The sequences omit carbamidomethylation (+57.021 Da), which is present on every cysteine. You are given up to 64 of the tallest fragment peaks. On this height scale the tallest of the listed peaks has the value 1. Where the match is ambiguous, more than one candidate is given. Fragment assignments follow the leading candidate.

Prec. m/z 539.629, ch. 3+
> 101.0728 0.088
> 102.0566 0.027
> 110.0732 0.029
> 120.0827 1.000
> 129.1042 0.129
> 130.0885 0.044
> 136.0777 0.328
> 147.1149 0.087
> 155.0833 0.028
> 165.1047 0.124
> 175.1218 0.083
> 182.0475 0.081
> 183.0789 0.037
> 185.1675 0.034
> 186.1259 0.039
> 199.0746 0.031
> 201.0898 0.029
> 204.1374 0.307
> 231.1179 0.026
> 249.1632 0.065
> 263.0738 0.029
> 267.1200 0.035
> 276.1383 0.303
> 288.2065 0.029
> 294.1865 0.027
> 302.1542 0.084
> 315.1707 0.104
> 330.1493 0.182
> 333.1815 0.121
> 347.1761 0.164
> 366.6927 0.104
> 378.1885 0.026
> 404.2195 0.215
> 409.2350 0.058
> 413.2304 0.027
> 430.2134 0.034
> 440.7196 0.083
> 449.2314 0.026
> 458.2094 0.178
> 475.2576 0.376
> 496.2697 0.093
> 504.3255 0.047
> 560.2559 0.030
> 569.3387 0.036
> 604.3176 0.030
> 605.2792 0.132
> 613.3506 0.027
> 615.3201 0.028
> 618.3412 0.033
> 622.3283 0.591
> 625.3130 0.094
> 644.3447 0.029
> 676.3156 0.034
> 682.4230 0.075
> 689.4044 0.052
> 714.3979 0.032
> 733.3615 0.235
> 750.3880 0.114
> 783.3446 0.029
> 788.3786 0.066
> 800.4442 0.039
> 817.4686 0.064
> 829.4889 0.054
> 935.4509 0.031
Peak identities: imm. F = 120.0827 | imm. Y = 136.0777 | y5 = 625.3130 | y4 = 496.2697 | y1 = 175.1218 | b6 = 682.4230 | y6 = 788.3786 | y3 = 409.2350 | b7 = 829.4889 | b5 = 569.3387 | y7 = 935.4509 | b11-H2O^2+ = 644.3447 | imm. H = 110.0732 | imm. E = 102.0566
Putative peptide: KPETLLFYESPHR 0.99
Molecular formula: C75H113N19O21
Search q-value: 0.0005
Protein match: Ribosomal RNA small subunit methyltransferase I (rsmI, A0A1D2LGR4)
Location: 163-175
Organism: Brochothrix thermosphacta
Measured neutral mass: 1615.865 Da
Order not shown by the fragments: K1-L5, P11-H12

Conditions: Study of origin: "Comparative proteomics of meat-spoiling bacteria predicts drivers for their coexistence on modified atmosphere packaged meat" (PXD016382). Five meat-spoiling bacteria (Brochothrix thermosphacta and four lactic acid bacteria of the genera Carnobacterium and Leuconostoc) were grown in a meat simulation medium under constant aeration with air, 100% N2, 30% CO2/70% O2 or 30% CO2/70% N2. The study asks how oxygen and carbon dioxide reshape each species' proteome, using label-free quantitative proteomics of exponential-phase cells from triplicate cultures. Sample conditions: material: bacterial cells; medium: meat simulation medium; time: exponential growth phase. The peptides come from proteins digested with trypsin. The spectra come from Q Exactive HF-X, and fragmentation was by HCD.